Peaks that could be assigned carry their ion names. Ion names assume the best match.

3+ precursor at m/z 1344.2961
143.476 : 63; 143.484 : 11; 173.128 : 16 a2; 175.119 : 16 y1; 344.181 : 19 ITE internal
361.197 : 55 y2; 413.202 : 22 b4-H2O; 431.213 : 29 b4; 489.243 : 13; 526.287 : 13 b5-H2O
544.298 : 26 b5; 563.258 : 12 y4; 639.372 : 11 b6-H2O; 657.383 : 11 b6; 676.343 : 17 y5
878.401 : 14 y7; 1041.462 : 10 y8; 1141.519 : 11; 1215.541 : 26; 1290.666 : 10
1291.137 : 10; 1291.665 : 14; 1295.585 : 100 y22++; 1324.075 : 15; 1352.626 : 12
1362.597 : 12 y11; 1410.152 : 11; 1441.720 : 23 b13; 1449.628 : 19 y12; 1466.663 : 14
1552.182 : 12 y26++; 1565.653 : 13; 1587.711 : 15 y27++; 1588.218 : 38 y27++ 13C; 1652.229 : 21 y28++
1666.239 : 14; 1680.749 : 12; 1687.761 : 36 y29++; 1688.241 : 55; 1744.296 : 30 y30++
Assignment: SITEIIAEAD(cam)NNIPSEQIDKDIDSFSSYSDISDWR
Certainty: 35%
Measured neutral mass: 4029.866 Da

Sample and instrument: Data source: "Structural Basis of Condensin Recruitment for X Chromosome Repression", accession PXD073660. The analysed material came from Caenorhabditis elegans. Experimental condition: treatment: BS3 cross-linking; dose: 0.5 mM BS3; extract: in-gel trypsin digest of cross-linked bands. The proteins were cleaved with trypsin. Acquisition was done on Orbitrap Ascend.